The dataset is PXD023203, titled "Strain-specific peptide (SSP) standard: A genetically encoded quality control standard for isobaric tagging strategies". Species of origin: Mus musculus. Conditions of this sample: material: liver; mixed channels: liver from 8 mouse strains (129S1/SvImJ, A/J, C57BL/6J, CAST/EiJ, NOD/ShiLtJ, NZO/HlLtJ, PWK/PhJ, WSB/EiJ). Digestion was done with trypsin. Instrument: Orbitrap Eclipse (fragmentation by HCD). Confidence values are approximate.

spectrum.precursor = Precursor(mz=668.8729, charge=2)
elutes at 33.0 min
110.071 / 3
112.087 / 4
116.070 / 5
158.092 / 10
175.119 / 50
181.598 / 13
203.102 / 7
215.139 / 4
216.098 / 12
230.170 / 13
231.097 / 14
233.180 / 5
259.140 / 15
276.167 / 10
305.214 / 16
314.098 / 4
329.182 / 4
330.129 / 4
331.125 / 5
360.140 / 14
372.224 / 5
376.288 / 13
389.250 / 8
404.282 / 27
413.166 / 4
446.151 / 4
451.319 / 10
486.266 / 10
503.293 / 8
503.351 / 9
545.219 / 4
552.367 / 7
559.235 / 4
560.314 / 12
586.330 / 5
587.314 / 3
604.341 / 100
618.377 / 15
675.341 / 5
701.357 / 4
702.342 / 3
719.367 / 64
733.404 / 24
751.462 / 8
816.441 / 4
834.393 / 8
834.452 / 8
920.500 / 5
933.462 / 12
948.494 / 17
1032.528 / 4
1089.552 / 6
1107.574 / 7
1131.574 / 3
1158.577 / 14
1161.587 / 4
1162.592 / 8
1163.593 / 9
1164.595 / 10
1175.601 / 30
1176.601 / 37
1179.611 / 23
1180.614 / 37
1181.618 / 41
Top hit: [TMTpro]-VVDDTNITR
Probability: 0.99
Also possible: none
Modified residues: a TMTpro tag on the N-terminus
Elemental formula: C50[13C]7H98N14[15N]2O20
Calculated monoisotopic mass: 1335.7319 Da
Explained intensity: 57%
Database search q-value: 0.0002
Order not fixed by the main ion series: none
Assignments:
175.119  y1 +R
276.167  y2 +T
389.250  y3 +I
503.293  y4 +N
604.341  y5 +T
719.367  y6 +D
834.393  y7 +D
933.462  y8 +V
404.282  b1 +[TMTpro]-V
503.351  b2 +V
618.377  b3 +D
733.404  b4 +D
834.452  b5 +T
948.494  b6 +N
158.092  y1-NH3
259.140  y2-NH3
372.224  y3-NH3
486.266  y4-NH3
586.330  y5-H2O
587.314  y5-NH3
701.357  y6-H2O
702.342  y6-NH3
816.441  b5-H2O
376.288  a1
920.500  a6
215.139  internal IT
216.098  internal TN
329.182  internal TNI
330.129  internal VDD
331.125  internal DTN
446.151  internal DDTN
112.087  R-NH3 immonium
305.214  whole tag